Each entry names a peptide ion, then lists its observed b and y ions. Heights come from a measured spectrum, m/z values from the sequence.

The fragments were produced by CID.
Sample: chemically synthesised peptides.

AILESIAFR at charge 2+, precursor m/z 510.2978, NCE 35
175.119,5% "y1";
185.128,25% "b2";
297.174,1% "y5^2";
298.213,16% "b3";
322.187,32% "y2";
361.695,1% "y6^2";
393.224,40% "y3";
418.237,49% "y7^2";
427.255,22% "b4";
474.779,3% "y8^2";
506.309,5% "y4";
514.287,1% "b5";
593.341,53% "y5";
627.371,15% "b6";
698.408,18% "b7";
722.383,53% "y6";
835.467,100% "y7";
845.477,4% "b8";
948.551,1% "y8"

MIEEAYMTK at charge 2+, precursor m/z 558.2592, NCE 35
245.132,22% "b2";
248.160,2% "y2";
271.636,1% "y4^2";
371.676,1% "y6^2";
374.174,6% "b3";
379.201,5% "y3";
436.197,1% "y7^2";
492.739,2% "y8^2";
503.217,4% "b4";
542.264,10% "y4";
574.254,3% "b5";
613.301,8% "y5";
737.317,3% "b6";
742.344,18% "y6";
868.358,3% "b7";
871.387,100% "y7";
969.406,2% "b8";
984.471,9% "y8"

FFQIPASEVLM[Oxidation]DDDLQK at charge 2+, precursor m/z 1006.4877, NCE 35
295.144,2% "b2";
388.255,2% "y3";
423.203,27% "b3";
497.232,1% "y8^2";
503.282,2% "y4";
536.287,16% "b4";
611.287,1% "y10^2";
618.309,3% "y5";
633.340,1% "b5";
654.803,1% "y11^2";
690.322,1% "y12^2";
704.377,2% "b6";
733.336,8% "y6";
738.848,11% "y13^2";
791.409,3% "b7";
795.390,6% "y14^2";
859.419,6% "y15^2";
880.372,9% "y7";
920.451,4% "b8";
932.953,1% "y16^2";
993.456,10% "y8";
1019.520,3% "b9";
1092.524,7% "y9";
1132.604,5% "b10";
1221.567,4% "y10";
1279.639,4% "b11";
1308.599,7% "y11";
1379.636,3% "y12";
1394.666,2% "b12";
1476.689,100% "y13";
1509.693,2% "b13";
1589.773,6% "y14";
1624.720,1% "b14";
1717.831,1% "y15";
1737.804,1% "b15";
1865.863,1% "b16"

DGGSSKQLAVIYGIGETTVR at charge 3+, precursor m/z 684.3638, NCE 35
230.077,1% "b3";
274.187,12% "y2";
303.166,1% "y5^2";
317.109,1% "b4";
375.235,19% "y3";
387.193,2% "b8^2";
388.219,2% "y7^2";
404.141,1% "b5";
416.730,2% "y8^2";
422.712,3% "b9^2";
472.246,23% "b10^2";
476.283,18% "y4";
498.261,16% "y9^2";
528.788,39% "b11^2";
532.236,4% "b6";
554.803,9% "y10^2";
604.338,4% "y11^2";
605.325,40% "y5";
610.320,52% "b12^2";
638.830,100% "b13^2";
639.856,21% "y12^2";
660.295,11% "b7";
662.347,98% "y6";
695.372,39% "b14^2";
696.398,8% "y13^2";
723.883,33% "b15^2";
760.428,7% "y14^2";
773.379,11% "b8";
775.431,25% "y7";
788.404,37% "b16^2";
824.475,8% "y15^2";
832.452,54% "y8";
838.928,52% "b17^2";
844.416,15% "b9";
867.991,7% "y16^2";
889.452,50% "b18^2";
911.507,12% "y17^2";
938.986,16% "b19^2";
940.018,22% "y18^2";
943.484,31% "b10";
968.529,2% "y19^2";
995.516,16% "y9";
1056.568,18% "b11";
1108.600,2% "y10";
1207.668,1% "y11";
1219.632,2% "b12";
1276.653,4% "b13";
1278.705,1% "y12";
1389.737,1% "b14"

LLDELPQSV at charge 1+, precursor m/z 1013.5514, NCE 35
333.177,1% "y3";
342.202,1% "b3";
430.230,100% "y4";
471.245,5% "b4";
543.314,7% "y5";
584.329,11% "b5";
672.356,1% "y6";
681.382,3% "b6";
787.383,3% "y7";
809.440,11% "b7";
896.472,29% "b8";
900.467,1% "y8"

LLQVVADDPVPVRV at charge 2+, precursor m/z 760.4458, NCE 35
227.175,1% "b2";
274.187,11% "y2";
355.234,8% "b3";
373.256,1% "y3";
454.302,8% "b4";
470.309,100% "y4";
484.264,1% "y9^2";
533.798,1% "y10^2";
553.371,15% "b5";
569.377,2% "y5";
583.332,1% "y11^2";
624.408,11% "b6";
647.362,12% "y12^2";
666.430,30% "y6";
701.906,29% "b13^2";
703.904,1% "y13^2";
739.435,9% "b7";
781.457,15% "y7";
854.462,19% "b8";
896.484,23% "y8";
951.515,2% "b9";
967.521,42% "y9";
1050.583,68% "b10";
1066.589,20% "y10";
1147.636,1% "b11";
1165.658,9% "y11";
1246.704,21% "b12";
1293.716,1% "y12";
1402.805,1% "b13"

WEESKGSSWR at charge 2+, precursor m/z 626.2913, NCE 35
175.119,2% "y1";
316.129,23% "b2";
359.164,3% "b6^2";
360.693,8% "y6^2";
361.198,5% "y2";
402.680,2% "b7^2";
404.209,7% "y7^2";
445.172,19% "b3";
446.196,8% "b8^2";
448.230,8% "y3";
468.730,23% "y8^2";
532.204,14% "b4";
533.252,23% "y9^2";
535.262,14% "y4";
539.235,9% "b9^2";
592.284,100% "y5";
660.299,9% "b5";
717.320,7% "b6";
720.379,19% "y6";
804.352,3% "b7";
807.411,34% "y7";
891.384,5% "b8";
936.453,55% "y8";
1065.496,4% "y9";
1077.464,13% "b9"

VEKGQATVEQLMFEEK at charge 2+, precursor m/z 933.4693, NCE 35
276.155,2% "y2";
357.213,2% "b3";
405.198,3% "y3";
407.227,1% "b8^2";
414.235,3% "b4";
527.250,1% "y8^2";
535.777,1% "b10^2";
542.293,7% "b5";
552.266,16% "y4";
592.320,1% "b11^2";
613.330,12% "b6";
627.308,1% "y10^2";
657.840,1% "b12^2";
683.307,18% "y5";
714.378,8% "b7";
726.856,1% "y12^2";
731.374,1% "b13^2";
755.366,2% "y13^2";
795.895,7% "b14^2";
796.391,14% "y6";
813.446,14% "b8";
819.414,100% "y14^2";
860.417,5% "b15^2";
883.935,9% "y15^2";
924.450,39% "y7";
942.489,4% "b9";
1053.492,36% "y8";
1070.548,6% "b10";
1152.561,19% "y9";
1183.632,9% "b11";
1253.608,40% "y10";
1314.672,15% "b12";
1324.645,34% "y11";
1452.704,7% "y12";
1461.741,9% "b13";
1509.725,35% "y13";
1590.783,11% "b14";
1637.820,2% "y14";
1719.826,3% "b15"